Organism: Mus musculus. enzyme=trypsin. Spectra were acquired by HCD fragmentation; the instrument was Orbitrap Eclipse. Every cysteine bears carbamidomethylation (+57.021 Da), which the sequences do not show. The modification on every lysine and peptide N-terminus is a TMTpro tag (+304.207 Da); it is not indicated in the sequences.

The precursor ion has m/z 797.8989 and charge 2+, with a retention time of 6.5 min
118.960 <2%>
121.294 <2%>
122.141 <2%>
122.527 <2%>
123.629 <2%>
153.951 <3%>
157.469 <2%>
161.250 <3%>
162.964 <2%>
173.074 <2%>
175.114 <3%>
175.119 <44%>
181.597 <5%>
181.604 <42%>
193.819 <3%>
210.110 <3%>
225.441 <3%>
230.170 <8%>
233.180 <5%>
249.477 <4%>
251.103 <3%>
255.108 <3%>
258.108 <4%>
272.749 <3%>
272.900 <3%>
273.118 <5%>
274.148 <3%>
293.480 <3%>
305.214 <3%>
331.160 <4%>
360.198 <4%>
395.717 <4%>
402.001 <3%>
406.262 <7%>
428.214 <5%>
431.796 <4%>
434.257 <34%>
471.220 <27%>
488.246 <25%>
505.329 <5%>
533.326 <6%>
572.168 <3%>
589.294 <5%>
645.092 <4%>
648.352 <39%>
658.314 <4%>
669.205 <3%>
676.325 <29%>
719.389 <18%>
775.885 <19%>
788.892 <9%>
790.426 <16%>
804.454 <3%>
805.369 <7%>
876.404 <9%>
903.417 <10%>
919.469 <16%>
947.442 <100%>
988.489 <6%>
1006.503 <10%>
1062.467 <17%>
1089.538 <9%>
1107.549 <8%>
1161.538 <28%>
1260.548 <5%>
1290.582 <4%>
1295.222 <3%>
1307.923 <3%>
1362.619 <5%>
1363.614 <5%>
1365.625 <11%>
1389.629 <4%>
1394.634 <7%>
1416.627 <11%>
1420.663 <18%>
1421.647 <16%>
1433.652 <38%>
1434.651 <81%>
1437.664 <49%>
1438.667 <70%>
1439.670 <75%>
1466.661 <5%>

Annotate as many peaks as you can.
m/z 175.119: y1
m/z 258.108: DAA internal
m/z 273.118: y2-NH3
m/z 305.214: cleaved tag
m/z 406.262: a1
m/z 434.257: b1
m/z 471.220: y4-NH3
m/z 488.246: y4
m/z 505.329: a2
m/z 533.326: b2
m/z 589.294: y5
m/z 648.352: b3
m/z 658.314: y6-H2O
m/z 676.325: y6
m/z 719.389: b4
m/z 788.892: prec-H2O++
m/z 790.426: b5
m/z 805.369: y7
m/z 876.404: y8
m/z 919.469: b6
m/z 947.442: y9
m/z 988.489: b7-H2O
m/z 1006.503: b7
m/z 1062.467: y10
m/z 1089.538: b8-H2O
m/z 1107.549: b8
m/z 1161.538: y11
m/z 1420.663: b11

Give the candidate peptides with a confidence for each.
EVDAAESTPTDR
Probability: 99%

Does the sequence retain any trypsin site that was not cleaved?
No site was missed.

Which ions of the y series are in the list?
y1, y4, y5, y6, y7, y8, y9, y10 and y11.

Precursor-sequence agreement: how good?
The mass error is +1.6 ppm, as the calculated m/z is 797.8976.

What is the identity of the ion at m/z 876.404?
m/z 876.404 is assigned as y8, that is, the last 8 residues (AESTPTDR), charge 1+.